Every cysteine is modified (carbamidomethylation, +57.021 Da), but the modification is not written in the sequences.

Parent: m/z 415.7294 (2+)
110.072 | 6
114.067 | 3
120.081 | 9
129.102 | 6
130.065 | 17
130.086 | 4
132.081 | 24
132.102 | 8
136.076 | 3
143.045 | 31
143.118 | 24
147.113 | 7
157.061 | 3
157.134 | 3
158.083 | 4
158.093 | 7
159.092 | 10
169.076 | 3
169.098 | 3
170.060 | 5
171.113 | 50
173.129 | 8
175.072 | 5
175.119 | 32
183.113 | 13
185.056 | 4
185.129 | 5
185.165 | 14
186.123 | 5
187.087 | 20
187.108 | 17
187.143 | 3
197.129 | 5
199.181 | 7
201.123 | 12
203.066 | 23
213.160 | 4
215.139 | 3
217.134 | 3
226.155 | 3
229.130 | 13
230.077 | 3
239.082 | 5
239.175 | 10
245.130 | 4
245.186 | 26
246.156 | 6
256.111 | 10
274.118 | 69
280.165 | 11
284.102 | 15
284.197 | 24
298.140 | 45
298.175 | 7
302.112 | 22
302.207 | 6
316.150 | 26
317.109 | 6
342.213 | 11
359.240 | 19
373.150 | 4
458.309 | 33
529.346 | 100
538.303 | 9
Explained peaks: 175.119 y1 | 246.156 y2 | 359.240 y3 | 458.309 y4 | 529.346 y5 | 302.112 b2 | 373.150 b3 | 158.093 y1-NH3 | 229.130 y2-NH3 | 342.213 y3-NH3 | 284.102 b2-H2O | 274.118 a2 | 284.197 internal AVL | 159.092 Imm-W
Candidates:
1. DWAVLAR, probability 0.98
Theoretical neutral mass: 829.4446 Da; Intensity explained: 41%; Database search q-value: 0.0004; Measured neutral mass: 829.444 Da; Order not shown by the fragments: D1-W2

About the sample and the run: Species in the dataset: Spodoptera frugiperda and Trichoplusia ni. Sample details: strain: Sf21; material: cells; extract: tryptic peptides, high pH reversed-phase prefractionated; method: MaxQuant Andromeda peak list, HCD FTMS. Enzyme used for proteolysis: trypsin. Charge deconvolution was applied to those fragments whose charge was readable.